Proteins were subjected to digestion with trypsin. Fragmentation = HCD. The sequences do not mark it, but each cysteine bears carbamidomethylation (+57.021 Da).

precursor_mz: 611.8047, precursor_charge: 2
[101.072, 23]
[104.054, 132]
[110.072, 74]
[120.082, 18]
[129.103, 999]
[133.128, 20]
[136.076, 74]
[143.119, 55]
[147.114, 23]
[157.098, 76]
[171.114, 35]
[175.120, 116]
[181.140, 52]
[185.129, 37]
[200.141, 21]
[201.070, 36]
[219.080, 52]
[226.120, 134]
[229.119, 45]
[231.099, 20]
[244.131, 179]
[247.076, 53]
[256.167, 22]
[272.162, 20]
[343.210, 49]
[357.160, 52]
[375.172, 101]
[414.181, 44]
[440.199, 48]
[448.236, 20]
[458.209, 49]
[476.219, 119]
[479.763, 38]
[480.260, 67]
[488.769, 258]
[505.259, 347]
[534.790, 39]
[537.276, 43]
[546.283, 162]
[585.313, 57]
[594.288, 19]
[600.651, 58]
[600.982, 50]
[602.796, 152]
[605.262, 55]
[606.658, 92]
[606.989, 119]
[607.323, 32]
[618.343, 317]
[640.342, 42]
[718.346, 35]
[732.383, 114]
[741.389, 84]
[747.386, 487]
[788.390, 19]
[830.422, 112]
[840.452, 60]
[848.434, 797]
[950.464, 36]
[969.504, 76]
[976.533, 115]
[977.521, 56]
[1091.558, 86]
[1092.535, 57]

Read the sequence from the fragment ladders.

In neutral form, the 2+ precursor at m/z 611.8047 has a mass of 1221.595 Da.

Start at 19.018 (water plus a proton) and follow the y series from the C-terminus:
y1 175.120: +156.102 = R
y3 448.236: +273.116 = a gap that may be C(+57.02) + L/I, or S + W (this step gives no order)
y4 505.259: +57.023 = G
y5 618.343: +113.084 = L/I
y6 747.386: +129.043 = E
y7 848.434: +101.048 = T
y8 976.533: +128.099 = K
y9 1091.558: +115.025 = D
Going from the last y ion to the whole peptide (MH+): 131.04 = M

b series, read from the N-terminus, beginning at a proton (1.007):
b2 247.076: +246.069 = a gap that may be D + M (this step gives no order)
b3 375.172: +128.096 = K
b4 476.219: +101.047 = T
b5 605.262: +129.043 = E
b6 718.346: +113.084 = L/I

Combined: MDKTELG<gap 273.116>R. These steps give only the mass of each gap. Mass does not tell L from I, so L stands for either.

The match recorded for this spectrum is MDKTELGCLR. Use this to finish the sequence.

273.116 Da is C[Carbamidomethyl]L, whose residues add up to 273.115.
Peptide mass: 1221.585 Da (calculated).

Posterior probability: 99%
Interpreted peaks:
175.120 → y(1)
448.236 → y(3)
505.259 → y(4)
618.343 → y(5)
747.386 → y(6)
848.434 → y(7)
976.533 → y(8)
488.769 → y(8)^2
1091.558 → y(9)
546.283 → y(9)^2
247.076 → b(2)
375.172 → b(3)
476.219 → b(4)
605.262 → b(5)
718.346 → b(6)
830.422 → y(7)-H2O
479.763 → y(8)-H2O^2
480.260 → y(8)-NH3^2
537.276 → y(9)-H2O^2
357.160 → b(3)-H2O
458.209 → b(4)-H2O
219.080 → a(2)
602.796 → prec-H2O^2
143.119 → internal-LG-CO
171.114 → internal-LG
231.099 → internal-TE
244.131 → internal-DK
104.054 → Imm-M